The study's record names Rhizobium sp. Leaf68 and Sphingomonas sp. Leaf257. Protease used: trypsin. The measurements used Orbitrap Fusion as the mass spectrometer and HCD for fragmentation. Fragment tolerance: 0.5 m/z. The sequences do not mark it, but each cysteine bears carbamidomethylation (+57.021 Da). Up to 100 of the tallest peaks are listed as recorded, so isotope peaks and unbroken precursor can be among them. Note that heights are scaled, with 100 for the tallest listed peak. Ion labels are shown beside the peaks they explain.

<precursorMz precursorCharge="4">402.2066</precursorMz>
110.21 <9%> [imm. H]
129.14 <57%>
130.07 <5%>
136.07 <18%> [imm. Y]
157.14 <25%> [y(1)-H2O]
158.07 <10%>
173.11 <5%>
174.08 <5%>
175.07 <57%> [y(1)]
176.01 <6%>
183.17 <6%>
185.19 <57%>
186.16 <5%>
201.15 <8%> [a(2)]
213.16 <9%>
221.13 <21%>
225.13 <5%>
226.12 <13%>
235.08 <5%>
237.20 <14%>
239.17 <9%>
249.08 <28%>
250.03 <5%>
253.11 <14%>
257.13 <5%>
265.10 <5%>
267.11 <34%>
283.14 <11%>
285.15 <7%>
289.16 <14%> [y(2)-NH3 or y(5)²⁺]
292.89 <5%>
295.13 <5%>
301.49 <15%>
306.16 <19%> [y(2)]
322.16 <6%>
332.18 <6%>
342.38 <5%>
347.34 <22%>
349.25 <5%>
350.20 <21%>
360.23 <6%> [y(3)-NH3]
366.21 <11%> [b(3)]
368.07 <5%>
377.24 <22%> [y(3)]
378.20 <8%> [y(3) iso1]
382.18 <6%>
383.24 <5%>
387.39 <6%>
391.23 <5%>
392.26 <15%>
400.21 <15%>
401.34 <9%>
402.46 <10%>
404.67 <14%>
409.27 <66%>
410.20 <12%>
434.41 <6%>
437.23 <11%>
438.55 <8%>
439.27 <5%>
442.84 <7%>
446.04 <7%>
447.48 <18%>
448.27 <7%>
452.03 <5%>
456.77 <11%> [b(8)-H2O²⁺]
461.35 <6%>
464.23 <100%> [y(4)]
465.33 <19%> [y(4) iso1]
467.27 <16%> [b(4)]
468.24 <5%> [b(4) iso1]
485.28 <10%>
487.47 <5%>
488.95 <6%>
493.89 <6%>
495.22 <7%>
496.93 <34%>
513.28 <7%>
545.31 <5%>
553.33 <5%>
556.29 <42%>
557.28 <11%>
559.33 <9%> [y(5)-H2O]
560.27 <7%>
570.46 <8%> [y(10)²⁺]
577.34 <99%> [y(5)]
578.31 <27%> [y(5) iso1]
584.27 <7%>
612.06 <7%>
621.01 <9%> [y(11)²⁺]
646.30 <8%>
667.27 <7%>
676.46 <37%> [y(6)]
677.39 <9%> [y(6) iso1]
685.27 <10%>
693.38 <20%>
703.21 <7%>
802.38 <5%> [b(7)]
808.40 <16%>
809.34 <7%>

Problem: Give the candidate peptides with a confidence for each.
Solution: VEHTYGDKVLSAMR (prob. 99%)

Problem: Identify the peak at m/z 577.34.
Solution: The ion observed at m/z 577.34 is y(5). It represents the last 5 residues (LSAMR), charge 1+.

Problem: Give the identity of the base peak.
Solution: The peak at m/z 464.23 is assigned to y(4), which represents the last 4 residues (SAMR), charge 1+.

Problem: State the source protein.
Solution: Decarboxylating 6-phosphogluconate dehydrogenase (gnd, A0A7Y7QSN2, Sphingomonas sanguinis), residues 303 to 316.